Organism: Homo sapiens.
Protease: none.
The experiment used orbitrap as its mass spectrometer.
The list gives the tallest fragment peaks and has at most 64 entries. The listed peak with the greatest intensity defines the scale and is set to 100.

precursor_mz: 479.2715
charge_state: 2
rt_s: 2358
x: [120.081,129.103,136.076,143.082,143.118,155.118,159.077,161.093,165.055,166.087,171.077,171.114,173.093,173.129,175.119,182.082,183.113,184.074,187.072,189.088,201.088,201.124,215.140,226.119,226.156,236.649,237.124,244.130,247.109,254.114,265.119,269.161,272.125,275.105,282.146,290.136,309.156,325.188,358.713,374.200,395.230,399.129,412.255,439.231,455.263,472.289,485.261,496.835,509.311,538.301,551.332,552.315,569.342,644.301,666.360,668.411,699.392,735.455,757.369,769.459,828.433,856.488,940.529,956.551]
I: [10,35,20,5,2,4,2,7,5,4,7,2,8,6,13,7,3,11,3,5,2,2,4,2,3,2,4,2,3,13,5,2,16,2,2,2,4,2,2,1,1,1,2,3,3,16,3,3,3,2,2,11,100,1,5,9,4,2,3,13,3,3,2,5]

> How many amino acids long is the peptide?
It has 9 residues.

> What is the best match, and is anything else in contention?
TSTVPPSLR
How sure: 0.99

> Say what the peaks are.
569.34 y5, 272.13 b3-H2O, 472.29 y4, 175.12 y1, 769.46 y7, 552.32 y5-NH3, 668.41 y6, 161.09 a2, 171.08 b2-H2O, 173.13 int. TV-CO, 189.09 b2, 455.26 y4-NH3, 183.11 int. TV-H2O, 856.49 y8, 201.12 int. TV, 551.33 y5-H2O, 290.14 b3, 236.65 y4^2, 282.15 int. PPS, 395.23 int. TVPP